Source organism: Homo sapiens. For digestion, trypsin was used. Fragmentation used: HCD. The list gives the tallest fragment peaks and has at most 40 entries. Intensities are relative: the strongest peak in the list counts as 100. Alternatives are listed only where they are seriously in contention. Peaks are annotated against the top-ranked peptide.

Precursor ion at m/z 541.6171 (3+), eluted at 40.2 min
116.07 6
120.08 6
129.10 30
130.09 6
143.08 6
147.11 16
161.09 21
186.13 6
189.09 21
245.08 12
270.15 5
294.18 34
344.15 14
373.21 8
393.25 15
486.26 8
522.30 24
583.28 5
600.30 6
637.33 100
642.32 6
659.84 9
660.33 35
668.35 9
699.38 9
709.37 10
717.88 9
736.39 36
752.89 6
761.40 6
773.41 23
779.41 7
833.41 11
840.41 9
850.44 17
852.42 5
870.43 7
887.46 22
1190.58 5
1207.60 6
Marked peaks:
y1 +K 147.11
y2 +F 294.18
y3 +V 393.25
y4 +E 522.30
y5 +N[Deamidated] 637.33
y6 +V 736.39
y7 +N 850.44
y10 +EDL 1207.60
y11 2+ +K 668.35
y12 2+ +V 717.88
y13 2+ +S 761.40
b2 +TS 189.09
b6 660.33
b7 +L 773.41
b8 +N 887.46
y1-H2O 129.10
y1-NH3 130.09
y7-NH3 833.41
y10-NH3 1190.58
y11-NH3 2+ 659.84
y12-NH3 2+ 709.37
y13-NH3 2+ 752.89
b3-H2O 270.15
b6-H2O 642.32
b8-NH3 870.43
a2 161.09
int ED 245.08
int VN[Deamidated]E 344.15
int KEDL 486.26
F immonium 120.08
Proposed peptides:
#1 TSVKEDLNVN[Deamidated]EVFK (prob. 99%)
Molecular formula: C71H115N17O26 | Theoretical neutral mass: 1621.8199 Da | Mass error: +5.9 ppm | Precursor neutral mass: 1621.829 Da